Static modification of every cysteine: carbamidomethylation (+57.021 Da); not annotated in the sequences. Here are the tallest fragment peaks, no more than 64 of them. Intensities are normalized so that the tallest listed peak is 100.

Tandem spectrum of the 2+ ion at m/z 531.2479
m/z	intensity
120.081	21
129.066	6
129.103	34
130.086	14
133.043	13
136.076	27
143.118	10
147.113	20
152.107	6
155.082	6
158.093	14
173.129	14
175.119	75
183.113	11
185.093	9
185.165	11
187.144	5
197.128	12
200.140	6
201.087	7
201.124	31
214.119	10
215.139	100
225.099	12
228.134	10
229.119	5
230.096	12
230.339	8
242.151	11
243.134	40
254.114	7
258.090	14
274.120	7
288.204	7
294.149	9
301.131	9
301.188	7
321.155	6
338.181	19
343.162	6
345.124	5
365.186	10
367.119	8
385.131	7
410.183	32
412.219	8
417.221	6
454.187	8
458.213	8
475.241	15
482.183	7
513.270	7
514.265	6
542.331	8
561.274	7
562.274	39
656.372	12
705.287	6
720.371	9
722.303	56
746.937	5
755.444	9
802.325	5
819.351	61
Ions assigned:
133.043	imm C(cam)
136.076	imm Y
158.093	y1-NH3
175.119	y1
215.139	a2
225.099	SH internal
230.096	PC-CO internal
243.134	b2
258.090	PC internal
301.131	HY internal
321.155	y2-NH3
338.181	y2
345.124	PCS internal
367.119	CSH-H2O internal
385.131	CSH internal
410.183	y6^2
458.213	y3-NH3
475.241	y3
482.183	PCSH internal
562.274	y4
705.287	y5-NH3
722.303	y5
802.325	y6-NH3
819.351	y6
Candidate: LEPCSHYR
Match confidence: 0.99
Theoretical neutral mass: 1060.4760 Da
Error: +4.9 ppm
Explained intensity: 59%
Cleavages seen: 6 of 7
Measured neutral mass: 1060.481 Da
Cleavage: one end was not made by the enzyme
Residues the ladder does not order: L1-E2

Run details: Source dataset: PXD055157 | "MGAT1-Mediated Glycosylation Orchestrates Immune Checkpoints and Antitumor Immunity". In terms of species, the sample is from Homo sapiens. Recorded for this sample: strain: MDA-MB-468; material: cell lysate; extract: anti-Flag immunopurification, on-bead digest. Cleavage enzyme: trypsin. These are HCD spectra acquired on Q Exactive Plus.